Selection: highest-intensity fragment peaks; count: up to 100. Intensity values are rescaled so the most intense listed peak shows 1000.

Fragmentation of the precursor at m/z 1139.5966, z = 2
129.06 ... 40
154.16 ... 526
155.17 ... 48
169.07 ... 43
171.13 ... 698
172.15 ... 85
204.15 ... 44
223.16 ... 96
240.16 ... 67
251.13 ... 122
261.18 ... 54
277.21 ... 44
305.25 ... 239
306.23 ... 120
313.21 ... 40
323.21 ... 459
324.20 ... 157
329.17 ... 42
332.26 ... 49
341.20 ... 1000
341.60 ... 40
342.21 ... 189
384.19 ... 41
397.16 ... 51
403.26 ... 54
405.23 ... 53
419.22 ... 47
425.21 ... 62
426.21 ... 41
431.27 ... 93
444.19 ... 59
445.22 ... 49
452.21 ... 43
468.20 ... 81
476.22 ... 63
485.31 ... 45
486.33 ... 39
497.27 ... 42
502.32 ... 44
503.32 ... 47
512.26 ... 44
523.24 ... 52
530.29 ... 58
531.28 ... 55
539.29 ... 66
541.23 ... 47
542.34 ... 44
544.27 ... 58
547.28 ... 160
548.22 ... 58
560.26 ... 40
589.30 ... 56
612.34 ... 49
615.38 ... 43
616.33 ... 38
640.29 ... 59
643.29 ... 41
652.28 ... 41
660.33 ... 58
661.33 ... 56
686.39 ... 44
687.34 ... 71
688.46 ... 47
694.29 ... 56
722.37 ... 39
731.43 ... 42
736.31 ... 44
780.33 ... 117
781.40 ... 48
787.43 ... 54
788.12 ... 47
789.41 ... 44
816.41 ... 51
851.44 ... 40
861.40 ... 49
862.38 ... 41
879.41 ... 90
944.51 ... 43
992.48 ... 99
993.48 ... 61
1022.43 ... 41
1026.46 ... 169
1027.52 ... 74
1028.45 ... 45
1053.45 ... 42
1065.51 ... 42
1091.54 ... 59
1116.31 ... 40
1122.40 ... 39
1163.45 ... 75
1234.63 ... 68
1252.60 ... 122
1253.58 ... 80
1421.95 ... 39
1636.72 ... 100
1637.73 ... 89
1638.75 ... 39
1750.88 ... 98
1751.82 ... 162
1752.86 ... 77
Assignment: HLSNAGAEVLFIPAAFTAYTGK 90%
Modified residues: none
Elemental formula: C106H160N26O30
Calculated monoisotopic mass: 2277.1794 Da
Precursor mass error: -0.3 ppm
Matched intensity: 21%
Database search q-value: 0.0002
From protein: Nitrilase/cyanide hydratase and apolipoprotein N-acyltransferase (Tery_1632, Q115B6)
Residues: 167-188
Protein's organism: Trichodesmium erythraeum
Identified fragments:
* 129.06 = y1-H2O+
* 204.15 = y2+
* 223.16 = a2+
* 251.13 = b2+
* 305.25 = y3+
* 452.21 = b4+
* 468.20 = y4+
* 523.24 = b5+
* 539.29 = y5+
* 640.29 = y6+
* 780.33 = b8+
* 781.40 = b8+ isotope
* 787.43 = y7+
* 851.44 = a9+
* 861.40 = b9-H2O+
* 879.41 = b9+
* 992.48 = b10+
* 993.48 = b10+ isotope
* 1026.46 = y10+
* 1027.52 = y10+ isotope
* 1234.63 = b12-H2O+
* 1252.60 = b12+
* 1253.58 = b12+ isotope

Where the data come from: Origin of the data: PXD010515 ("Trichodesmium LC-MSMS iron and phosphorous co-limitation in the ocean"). Origin (species): Trichodesmium erythraeum IMS101. Conditions of this sample: strain: IMS101. Proteins were cut into peptides with trypsin. The experiment used Orbitrap Fusion as its mass spectrometer. Fragment m/z values are accurate only to about 0.5.